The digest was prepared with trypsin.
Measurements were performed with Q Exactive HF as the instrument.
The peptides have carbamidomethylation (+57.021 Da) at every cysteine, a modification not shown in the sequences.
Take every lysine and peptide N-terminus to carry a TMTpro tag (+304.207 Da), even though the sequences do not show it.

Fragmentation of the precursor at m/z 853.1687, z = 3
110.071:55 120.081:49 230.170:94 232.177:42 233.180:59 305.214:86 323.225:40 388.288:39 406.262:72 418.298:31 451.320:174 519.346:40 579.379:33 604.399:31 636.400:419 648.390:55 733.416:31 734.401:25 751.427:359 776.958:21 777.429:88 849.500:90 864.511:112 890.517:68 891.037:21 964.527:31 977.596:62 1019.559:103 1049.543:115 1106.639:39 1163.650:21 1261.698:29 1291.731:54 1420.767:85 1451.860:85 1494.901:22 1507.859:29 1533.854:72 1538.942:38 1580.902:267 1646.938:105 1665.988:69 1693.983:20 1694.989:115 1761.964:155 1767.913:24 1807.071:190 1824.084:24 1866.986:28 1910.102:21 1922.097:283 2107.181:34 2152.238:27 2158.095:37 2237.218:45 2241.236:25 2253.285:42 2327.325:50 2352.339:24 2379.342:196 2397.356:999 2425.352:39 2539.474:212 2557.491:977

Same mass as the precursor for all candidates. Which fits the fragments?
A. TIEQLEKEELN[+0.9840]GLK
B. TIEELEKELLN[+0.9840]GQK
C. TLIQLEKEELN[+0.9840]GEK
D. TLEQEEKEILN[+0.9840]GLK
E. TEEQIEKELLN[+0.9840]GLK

Candidate B: TIEELEKELLN[+0.9840]GQK. Number of matched b and y ions: 7 for A, 23 for B, 5 for C, 7 for D and 4 for E.

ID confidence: secure, 99%
Assignments:
  305.214 tag ion
  406.262 b1
  451.320 y1
  519.346 b2
  579.379 y2
  636.400 y3
  648.390 b3
  733.416 y4-H2O
  734.401 y4-NH3
  751.427 y4
  777.429 b4
  864.511 y5
  890.517 b5
  891.037 y10 2+
  977.596 y6
  1019.559 b6
  1106.639 y7
  1451.860 b7
  1538.942 y8
  1580.902 b8
  1665.988 a9
  1693.983 b9
  1807.071 b10
  1910.102 y11
  1922.097 b11
  2107.181 b13
  2152.238 y13
  2557.491 p